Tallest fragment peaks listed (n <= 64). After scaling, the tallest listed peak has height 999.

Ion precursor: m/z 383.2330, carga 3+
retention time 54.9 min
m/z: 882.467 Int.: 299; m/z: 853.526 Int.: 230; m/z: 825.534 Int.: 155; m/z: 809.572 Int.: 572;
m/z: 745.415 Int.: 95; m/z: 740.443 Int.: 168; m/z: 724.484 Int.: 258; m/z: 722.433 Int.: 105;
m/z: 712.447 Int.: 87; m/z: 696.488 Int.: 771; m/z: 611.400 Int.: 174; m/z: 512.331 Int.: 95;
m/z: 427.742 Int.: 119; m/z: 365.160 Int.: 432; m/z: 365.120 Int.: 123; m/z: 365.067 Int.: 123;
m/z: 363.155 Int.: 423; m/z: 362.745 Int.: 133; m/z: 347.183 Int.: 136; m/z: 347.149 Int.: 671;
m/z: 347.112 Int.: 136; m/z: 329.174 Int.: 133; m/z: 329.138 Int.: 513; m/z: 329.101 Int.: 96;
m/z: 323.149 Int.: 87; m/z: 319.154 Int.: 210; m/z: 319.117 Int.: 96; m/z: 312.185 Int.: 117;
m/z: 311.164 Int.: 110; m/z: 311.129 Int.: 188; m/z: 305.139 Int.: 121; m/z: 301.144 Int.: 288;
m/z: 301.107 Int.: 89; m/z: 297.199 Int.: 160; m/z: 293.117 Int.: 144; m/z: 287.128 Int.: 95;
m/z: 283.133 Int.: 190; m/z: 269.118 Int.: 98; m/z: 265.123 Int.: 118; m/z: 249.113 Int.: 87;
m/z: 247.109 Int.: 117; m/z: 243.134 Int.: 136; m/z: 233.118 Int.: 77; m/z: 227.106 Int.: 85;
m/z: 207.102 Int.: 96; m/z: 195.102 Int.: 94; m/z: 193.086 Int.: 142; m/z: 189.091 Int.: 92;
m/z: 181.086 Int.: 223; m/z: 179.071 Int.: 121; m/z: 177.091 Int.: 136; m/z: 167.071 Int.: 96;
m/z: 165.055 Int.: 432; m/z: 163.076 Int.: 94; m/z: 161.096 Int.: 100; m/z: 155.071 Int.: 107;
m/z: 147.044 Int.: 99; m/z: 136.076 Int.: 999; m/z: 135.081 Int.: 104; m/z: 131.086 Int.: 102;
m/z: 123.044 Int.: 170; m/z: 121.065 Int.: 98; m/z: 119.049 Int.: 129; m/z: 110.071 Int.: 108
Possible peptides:
1. LRNKVIIEY: 98%
Modifications: none; Formula: C53H90N14O14; Calculated monoisotopic mass: 1146.6761 Da; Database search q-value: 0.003; Taxon: Homo sapiens; Observed mass: 1146.677 Da; Order taken from the database: L1-K4, I7-Y9
Fragment ions:
m/z: 882.467 Int.: 299 <unassigned>; m/z: 853.526 Int.: 230 <unassigned>; m/z: 825.534 Int.: 155 <unassigned>; m/z: 809.572 Int.: 572 <unassigned>;
m/z: 745.415 Int.: 95 <unassigned>; m/z: 740.443 Int.: 168 <unassigned>; m/z: 724.484 Int.: 258 <b(6)>; m/z: 722.433 Int.: 105 <unassigned>;
m/z: 712.447 Int.: 87 <unassigned>; m/z: 696.488 Int.: 771 <a(6)>; m/z: 611.400 Int.: 174 <b(5)>; m/z: 512.331 Int.: 95 <b(4)>;
m/z: 427.742 Int.: 119 <unassigned>; m/z: 365.160 Int.: 432 <unassigned>; m/z: 365.120 Int.: 123 <unassigned>; m/z: 365.067 Int.: 123 <unassigned>;
m/z: 363.155 Int.: 423 <unassigned>; m/z: 362.745 Int.: 133 <b(6)(2+)>; m/z: 347.183 Int.: 136 <unassigned>; m/z: 347.149 Int.: 671 <unassigned>;
m/z: 347.112 Int.: 136 <unassigned>; m/z: 329.174 Int.: 133 <unassigned>; m/z: 329.138 Int.: 513 <unassigned>; m/z: 329.101 Int.: 96 <unassigned>;
m/z: 323.149 Int.: 87 <unassigned>; m/z: 319.154 Int.: 210 <unassigned>; m/z: 319.117 Int.: 96 <unassigned>; m/z: 312.185 Int.: 117 <unassigned>;
m/z: 311.164 Int.: 110 <unassigned>; m/z: 311.129 Int.: 188 <unassigned>; m/z: 305.139 Int.: 121 <unassigned>; m/z: 301.144 Int.: 288 <unassigned>;
m/z: 301.107 Int.: 89 <unassigned>; m/z: 297.199 Int.: 160 <b(5)-18(2+)>; m/z: 293.117 Int.: 144 <y(2)-18>; m/z: 287.128 Int.: 95 <unassigned>;
m/z: 283.133 Int.: 190 <unassigned>; m/z: 269.118 Int.: 98 <unassigned>; m/z: 265.123 Int.: 118 <unassigned>; m/z: 249.113 Int.: 87 <unassigned>;
m/z: 247.109 Int.: 117 <unassigned>; m/z: 243.134 Int.: 136 <unassigned>; m/z: 233.118 Int.: 77 <unassigned>; m/z: 227.106 Int.: 85 <unassigned>;
m/z: 207.102 Int.: 96 <unassigned>; m/z: 195.102 Int.: 94 <unassigned>; m/z: 193.086 Int.: 142 <unassigned>; m/z: 189.091 Int.: 92 <unassigned>;
m/z: 181.086 Int.: 223 <unassigned>; m/z: 179.071 Int.: 121 <unassigned>; m/z: 177.091 Int.: 136 <unassigned>; m/z: 167.071 Int.: 96 <unassigned>;
m/z: 165.055 Int.: 432 <unassigned>; m/z: 163.076 Int.: 94 <unassigned>; m/z: 161.096 Int.: 100 <unassigned>; m/z: 155.071 Int.: 107 <unassigned>;
m/z: 147.044 Int.: 99 <unassigned>; m/z: 136.076 Int.: 999 <immonium Y>; m/z: 135.081 Int.: 104 <unassigned>; m/z: 131.086 Int.: 102 <unassigned>;
m/z: 123.044 Int.: 170 <unassigned>; m/z: 121.065 Int.: 98 <unassigned>; m/z: 119.049 Int.: 129 <unassigned>; m/z: 110.071 Int.: 108 <unassigned>

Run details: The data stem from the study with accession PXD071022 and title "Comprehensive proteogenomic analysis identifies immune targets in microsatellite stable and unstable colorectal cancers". Material from Homo sapiens was analysed. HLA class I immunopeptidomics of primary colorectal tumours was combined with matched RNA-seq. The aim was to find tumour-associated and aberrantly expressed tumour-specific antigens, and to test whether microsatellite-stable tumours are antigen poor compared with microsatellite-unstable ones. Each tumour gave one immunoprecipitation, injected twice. Recorded for this sample: material: primary tumor tissue (large intestine); clinical group: mucinous adenocarcinoma; extract: HLA class I peptides (W6/32 immunoprecipitation). The peptides were not produced by a protease digestion step. The peptides were measured on Orbitrap Ascend.